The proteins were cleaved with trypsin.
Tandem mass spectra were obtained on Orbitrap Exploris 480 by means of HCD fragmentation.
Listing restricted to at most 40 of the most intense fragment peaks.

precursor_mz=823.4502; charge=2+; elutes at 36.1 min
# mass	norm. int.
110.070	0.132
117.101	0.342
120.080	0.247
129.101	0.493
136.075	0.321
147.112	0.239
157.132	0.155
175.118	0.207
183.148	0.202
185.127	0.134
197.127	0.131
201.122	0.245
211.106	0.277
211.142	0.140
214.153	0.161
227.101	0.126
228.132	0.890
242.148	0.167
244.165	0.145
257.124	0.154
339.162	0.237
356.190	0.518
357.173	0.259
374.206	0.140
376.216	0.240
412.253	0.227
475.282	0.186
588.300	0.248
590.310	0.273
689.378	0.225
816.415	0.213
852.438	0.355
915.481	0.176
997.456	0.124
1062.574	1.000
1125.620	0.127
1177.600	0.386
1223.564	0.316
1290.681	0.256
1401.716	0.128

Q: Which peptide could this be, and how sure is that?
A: VQQLDPIYVDVTQK 90%

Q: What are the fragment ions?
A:
147.112  y1
376.216  y3
475.282  y4
590.310  y5
689.378  y6
852.438  y7
1062.574  y9
1177.600  y10
1290.681  y11
228.132  b2
356.190  b3
129.101  y1-H2O
1401.716  y12-NH3
211.106  b2-NH3
339.162  b3-NH3
183.148  internal PI-CO
201.122  internal VT
211.142  internal PI
214.153  internal QL-CO
242.148  internal QL
257.124  internal QQ
357.173  internal QLD
374.206  internal PIY
588.300  internal PIYVD
136.075  Imm-Y

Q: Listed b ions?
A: b2 and b3.

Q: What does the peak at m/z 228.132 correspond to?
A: The signal at m/z 228.132 corresponds to b2, namely the first 2 residues (VQ), charge 1+.

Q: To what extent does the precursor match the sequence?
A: Theoretical m/z 823.4434; mass error +8.2 ppm.

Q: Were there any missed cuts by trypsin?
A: It has none.